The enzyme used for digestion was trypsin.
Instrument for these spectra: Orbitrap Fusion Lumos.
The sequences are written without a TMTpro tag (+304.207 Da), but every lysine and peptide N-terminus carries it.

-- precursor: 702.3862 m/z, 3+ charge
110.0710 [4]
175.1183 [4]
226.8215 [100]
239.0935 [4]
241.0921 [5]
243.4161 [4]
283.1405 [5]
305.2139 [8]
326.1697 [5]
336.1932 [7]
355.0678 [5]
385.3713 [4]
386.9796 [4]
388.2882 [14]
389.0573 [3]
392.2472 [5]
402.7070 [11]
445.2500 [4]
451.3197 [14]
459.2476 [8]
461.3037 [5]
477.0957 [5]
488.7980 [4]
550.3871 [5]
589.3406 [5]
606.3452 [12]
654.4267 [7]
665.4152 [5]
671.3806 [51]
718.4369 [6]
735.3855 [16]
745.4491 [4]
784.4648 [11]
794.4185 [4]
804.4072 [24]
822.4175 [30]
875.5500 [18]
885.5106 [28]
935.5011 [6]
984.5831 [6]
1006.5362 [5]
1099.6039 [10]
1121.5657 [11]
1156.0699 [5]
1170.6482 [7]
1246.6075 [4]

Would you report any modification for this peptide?
The answer is no.

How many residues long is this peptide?
Residue count: 17.

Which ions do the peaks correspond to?
175.1183,y1
671.3806,y6
336.1932,y6^2
784.4648,y7
885.5106,y8
984.5831,y9
1099.6039,y10
1170.6482,y11
392.2472,b1
606.3452,b3
735.3855,b4
822.4175,b5
935.5011,b6
1006.5362,b7
1121.5657,b8
804.4072,b5-H2O
794.4185,a5
283.1405,int. PAN
305.2139,intact tag

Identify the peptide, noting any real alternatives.
1) SVDESLADVTLPANLTR (0.99)

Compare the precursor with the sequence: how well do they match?
The calculated m/z is 702.3852, so the error is +1.5 ppm.